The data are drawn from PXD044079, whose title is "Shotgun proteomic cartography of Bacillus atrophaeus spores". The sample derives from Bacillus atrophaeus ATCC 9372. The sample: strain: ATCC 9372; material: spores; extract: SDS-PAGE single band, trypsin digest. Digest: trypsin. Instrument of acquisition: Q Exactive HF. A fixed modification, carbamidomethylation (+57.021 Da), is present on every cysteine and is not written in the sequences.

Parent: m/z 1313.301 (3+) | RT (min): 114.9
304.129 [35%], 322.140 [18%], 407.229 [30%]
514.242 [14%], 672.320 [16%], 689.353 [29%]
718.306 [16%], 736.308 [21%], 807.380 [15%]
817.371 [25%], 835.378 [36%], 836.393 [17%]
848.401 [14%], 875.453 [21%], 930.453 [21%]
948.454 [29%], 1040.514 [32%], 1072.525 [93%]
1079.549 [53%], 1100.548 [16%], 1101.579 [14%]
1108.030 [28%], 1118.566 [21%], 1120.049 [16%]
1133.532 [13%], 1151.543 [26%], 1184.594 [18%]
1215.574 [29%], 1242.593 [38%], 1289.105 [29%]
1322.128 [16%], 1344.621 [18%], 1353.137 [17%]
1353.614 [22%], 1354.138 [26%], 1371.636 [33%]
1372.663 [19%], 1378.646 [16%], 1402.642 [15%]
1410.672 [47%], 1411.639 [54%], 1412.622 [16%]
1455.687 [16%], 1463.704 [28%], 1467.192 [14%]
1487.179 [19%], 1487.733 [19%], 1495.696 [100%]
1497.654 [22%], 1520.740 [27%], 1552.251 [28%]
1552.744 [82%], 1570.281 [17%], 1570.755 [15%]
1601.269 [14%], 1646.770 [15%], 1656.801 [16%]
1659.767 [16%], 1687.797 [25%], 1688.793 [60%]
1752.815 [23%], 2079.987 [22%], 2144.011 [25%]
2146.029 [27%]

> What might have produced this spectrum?
- YTGLEGDVLGIDQFGASAPGETIM(+15.99)KEYGFSVSNVVDR - 0.99

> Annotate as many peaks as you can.
1495.696 -> y28²⁺; 1072.525 -> y19²⁺; 1552.744 -> y29²⁺ isotope; 1079.549 -> y10; 1242.593 -> y11; 835.378 -> b8; 304.129 -> b3-H2O; 1371.636 -> y12; 1040.514 -> y19-CH4SO²⁺; 1215.574 -> y23²⁺; 948.454 -> b9; 689.353 -> y6; 1289.105 -> y24²⁺; 1552.251 -> y29²⁺; 1463.704 -> y28-CH4SO²⁺; 1108.030 -> y20²⁺; 1151.543 -> y21²⁺; 817.371 -> b8-H2O; 1687.797 -> y32²⁺; 2144.011 -> y19; 1353.614 -> y12-H2O; 875.453 -> y8; 736.308 -> b7; 1118.566 -> b11; 930.453 -> b9-H2O; 1487.179 -> y28-NH3²⁺; 1344.621 -> b13-NH3; 322.140 -> b3; 1353.137 -> y25²⁺; 1100.548 -> b11-H2O; 1659.767 -> b32-H2O²⁺; 672.320 -> y6-NH3; 718.306 -> b7-H2O; 1646.770 -> y14; 807.380 -> a8; 1467.192 -> y27²⁺